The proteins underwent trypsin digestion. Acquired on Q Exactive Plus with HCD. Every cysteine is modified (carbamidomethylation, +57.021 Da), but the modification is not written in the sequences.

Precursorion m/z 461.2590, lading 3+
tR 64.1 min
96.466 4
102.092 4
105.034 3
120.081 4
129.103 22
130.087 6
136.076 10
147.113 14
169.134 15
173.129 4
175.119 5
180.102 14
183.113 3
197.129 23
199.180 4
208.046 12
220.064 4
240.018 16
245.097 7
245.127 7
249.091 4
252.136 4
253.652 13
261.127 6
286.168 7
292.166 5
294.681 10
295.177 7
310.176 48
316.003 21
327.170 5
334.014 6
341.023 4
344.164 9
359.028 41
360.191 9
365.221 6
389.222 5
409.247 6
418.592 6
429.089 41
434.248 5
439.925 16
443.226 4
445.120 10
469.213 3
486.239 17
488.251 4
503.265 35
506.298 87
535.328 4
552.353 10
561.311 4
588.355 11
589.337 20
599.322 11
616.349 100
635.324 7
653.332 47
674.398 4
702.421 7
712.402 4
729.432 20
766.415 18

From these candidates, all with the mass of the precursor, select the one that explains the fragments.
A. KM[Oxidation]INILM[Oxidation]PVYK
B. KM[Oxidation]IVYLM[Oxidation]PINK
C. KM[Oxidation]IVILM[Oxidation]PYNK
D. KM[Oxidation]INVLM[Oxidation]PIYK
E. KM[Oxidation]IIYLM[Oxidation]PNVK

A, peptide KM[Oxidation]INILM[Oxidation]PVYK.

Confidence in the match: 99%
What each peak is:
129.103 → y1-H2O
130.087 → y1-NH3
136.076 → imm. Y
147.113 → y1
169.134 → int. PV-CO
197.129 → int. PV
245.097 → int. M[Oxidation]P
252.136 → b4^2
253.652 → y4^2
261.127 → int. M[Oxidation]I
292.166 → y2-H2O
310.176 → y2
327.170 → y5^2
344.164 → int. M[Oxidation]PV
360.191 → int. PVY
365.221 → b6^2
389.222 → b3
409.247 → y3
439.925 → precursor-CH4SO^3
486.239 → b4-NH3
488.251 → int. M[Oxidation]INI
503.265 → b4
506.298 → y4
552.353 → b5-CH4SO
588.355 → a5
589.337 → y5-CH4SO
599.322 → b5-NH3
616.349 → b5
653.332 → y5
702.421 → y6-CH4SO
712.402 → b6-NH3
729.432 → b6
766.415 → y6